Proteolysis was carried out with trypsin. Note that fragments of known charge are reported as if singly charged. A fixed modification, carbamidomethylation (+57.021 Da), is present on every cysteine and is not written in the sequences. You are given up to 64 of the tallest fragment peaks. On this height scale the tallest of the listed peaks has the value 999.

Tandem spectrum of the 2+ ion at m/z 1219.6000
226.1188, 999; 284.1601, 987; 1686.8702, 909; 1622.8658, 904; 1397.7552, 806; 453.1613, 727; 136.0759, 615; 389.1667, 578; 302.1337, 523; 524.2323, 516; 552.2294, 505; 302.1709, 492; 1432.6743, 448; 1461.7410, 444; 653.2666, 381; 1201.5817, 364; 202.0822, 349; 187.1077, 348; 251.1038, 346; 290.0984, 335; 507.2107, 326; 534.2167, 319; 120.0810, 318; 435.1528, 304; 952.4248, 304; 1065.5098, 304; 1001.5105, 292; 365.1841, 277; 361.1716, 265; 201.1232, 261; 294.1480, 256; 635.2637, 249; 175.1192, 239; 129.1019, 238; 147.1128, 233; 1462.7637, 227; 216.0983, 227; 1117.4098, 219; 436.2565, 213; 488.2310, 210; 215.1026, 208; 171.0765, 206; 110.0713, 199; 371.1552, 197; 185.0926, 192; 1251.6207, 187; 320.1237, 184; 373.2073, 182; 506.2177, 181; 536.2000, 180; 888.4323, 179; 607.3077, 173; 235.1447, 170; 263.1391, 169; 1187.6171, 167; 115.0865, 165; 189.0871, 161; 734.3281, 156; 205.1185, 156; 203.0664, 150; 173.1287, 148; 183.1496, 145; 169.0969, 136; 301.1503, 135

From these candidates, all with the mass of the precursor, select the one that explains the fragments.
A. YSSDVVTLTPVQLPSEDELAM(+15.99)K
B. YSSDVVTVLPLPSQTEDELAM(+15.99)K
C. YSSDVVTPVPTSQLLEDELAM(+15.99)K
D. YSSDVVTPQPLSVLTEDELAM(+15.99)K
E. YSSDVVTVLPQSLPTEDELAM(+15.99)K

D = YSSDVVTPQPLSVLTEDELAM(+15.99)K. Match counts for b and y ions: 8 for A, 9 for B, 8 for C, 13 for D and 9 for E.

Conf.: 0.98
Annotated peaks: [(129.10, "y1-H2O"), (136.08, "immonium Y"), (147.11, "y1"), (251.10, "b2"), (290.10, "SSD internal"), (294.15, "y2"), (302.13, "SDV internal"), (320.12, "b3-H2O"), (365.18, "y3"), (389.17, "SSDV internal"), (435.15, "b4-H2O"), (436.26, "PQPL internal"), (453.16, "b4"), (524.23, "a5"), (534.22, "b5-H2O"), (552.23, "b5"), (607.31, "y5"), (734.33, "b7-H2O"), (888.43, "y8-CH4SO"), (952.42, "y8"), (1001.51, "y9-CH4SO"), (1065.51, "y9"), (1187.62, "b11"), (1251.62, "y11"), (1397.76, "y13-CH4SO"), (1461.74, "y13"), (1622.87, "y15-CH4SO"), (1686.87, "y15")]